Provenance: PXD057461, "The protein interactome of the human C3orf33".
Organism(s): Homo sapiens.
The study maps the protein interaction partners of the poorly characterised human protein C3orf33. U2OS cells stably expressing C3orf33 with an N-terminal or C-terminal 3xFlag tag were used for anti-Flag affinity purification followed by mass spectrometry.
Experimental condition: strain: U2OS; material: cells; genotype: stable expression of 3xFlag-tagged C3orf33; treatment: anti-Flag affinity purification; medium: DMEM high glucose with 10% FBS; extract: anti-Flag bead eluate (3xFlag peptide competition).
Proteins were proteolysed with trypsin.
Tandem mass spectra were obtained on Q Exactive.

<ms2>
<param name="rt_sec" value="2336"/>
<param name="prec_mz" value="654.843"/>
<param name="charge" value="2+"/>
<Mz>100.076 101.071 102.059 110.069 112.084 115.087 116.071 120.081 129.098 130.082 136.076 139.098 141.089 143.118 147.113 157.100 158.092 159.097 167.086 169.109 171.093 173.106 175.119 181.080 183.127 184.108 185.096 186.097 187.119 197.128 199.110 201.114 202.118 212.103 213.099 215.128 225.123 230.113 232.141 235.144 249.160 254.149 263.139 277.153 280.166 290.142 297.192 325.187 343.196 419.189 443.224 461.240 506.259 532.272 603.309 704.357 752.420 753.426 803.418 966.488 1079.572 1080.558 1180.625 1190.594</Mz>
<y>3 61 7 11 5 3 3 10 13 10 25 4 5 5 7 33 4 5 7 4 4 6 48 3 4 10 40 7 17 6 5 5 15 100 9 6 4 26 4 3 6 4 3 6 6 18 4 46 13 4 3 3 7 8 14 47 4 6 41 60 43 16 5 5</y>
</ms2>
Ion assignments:
y1 +R: 175.12
y2 +D: 290.14
y3 +E: 419.19
y4 +I: 532.27
y5 +A: 603.31
y6 +T: 704.36
y7 +V: 803.42
y8 +Y: 966.49
y9 +L: 1079.57
y10 +T: 1180.63
b2 +(cam)-AT: 230.11
b3 +L: 343.20
b4 +Y: 506.26
y1-NH3: 158.09
b2-H2O: 212.10
b3-H2O: 325.19
a1: 101.07
a2: 202.12
YV-CO internal: 235.14
LY-CO internal: 249.16
YV internal: 263.14
LY internal: 277.15
imm(Y): 136.08
Suggested sequence: (cam)-ATLYVTAIEDR [85%]; or anything else [15%]
Elemental formula: C57H93N15O20; Calculated monoisotopic mass: 1307.6721 Da; Intensity explained: 66%; Cleavages seen: 10 of 10; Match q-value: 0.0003; Source protein: Protein arginine N-methyltransferase 1 (PRMT1, Q99873); Protein positions: 196-206; Observed mass: 1307.671 Da; Order taken from the database: none